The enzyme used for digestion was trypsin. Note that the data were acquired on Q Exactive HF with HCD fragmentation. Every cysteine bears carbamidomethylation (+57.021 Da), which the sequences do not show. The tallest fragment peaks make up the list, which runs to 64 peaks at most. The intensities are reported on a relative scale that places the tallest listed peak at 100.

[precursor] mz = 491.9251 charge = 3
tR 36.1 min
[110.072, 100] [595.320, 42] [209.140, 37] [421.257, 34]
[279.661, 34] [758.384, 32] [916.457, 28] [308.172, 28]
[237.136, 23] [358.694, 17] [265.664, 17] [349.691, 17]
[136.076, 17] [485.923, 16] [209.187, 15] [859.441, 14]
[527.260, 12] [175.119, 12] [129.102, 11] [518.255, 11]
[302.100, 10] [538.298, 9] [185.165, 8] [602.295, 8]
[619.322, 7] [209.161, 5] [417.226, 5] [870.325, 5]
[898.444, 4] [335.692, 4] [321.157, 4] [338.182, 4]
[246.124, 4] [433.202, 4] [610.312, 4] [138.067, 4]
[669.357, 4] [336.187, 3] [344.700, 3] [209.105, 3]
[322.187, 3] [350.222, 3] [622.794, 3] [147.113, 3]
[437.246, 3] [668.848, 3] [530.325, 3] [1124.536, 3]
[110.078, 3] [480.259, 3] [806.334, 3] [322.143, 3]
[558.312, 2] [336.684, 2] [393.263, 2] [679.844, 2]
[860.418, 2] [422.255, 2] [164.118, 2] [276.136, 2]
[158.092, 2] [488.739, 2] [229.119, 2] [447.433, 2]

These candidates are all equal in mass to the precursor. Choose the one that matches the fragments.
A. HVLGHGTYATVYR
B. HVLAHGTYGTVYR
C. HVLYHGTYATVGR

Candidate B. Matches among the b and y ions: 9 for A, 19 for B and 6 for C.

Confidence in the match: firm, 99%
Matched peaks: [(110.072, "imm H"), (136.076, "imm Y"), (158.092, "y1-NH3"), (175.119, "y1"), (209.105, "int. AH"), (209.140, "a2"), (237.136, "b2"), (279.661, "b5++"), (308.172, "b6++"), (321.157, "y2-NH3"), (322.143, "int. GTY"), (322.187, "int. LAH"), (338.182, "y2"), (349.691, "b7-H2O++"), (350.222, "b3"), (358.694, "b7++"), (393.263, "a4"), (421.257, "b4"), (437.246, "y3"), (485.923, "precursor-H2O+++"), (518.255, "y9-H2O++"), (527.260, "y9++"), (538.298, "y4"), (558.312, "b5"), (595.320, "y5"), (610.312, "y11-H2O++"), (619.322, "y11++"), (668.848, "y12++"), (758.384, "y6"), (859.441, "y7"), (898.444, "y8-H2O"), (916.457, "y8"), (1124.536, "y10")]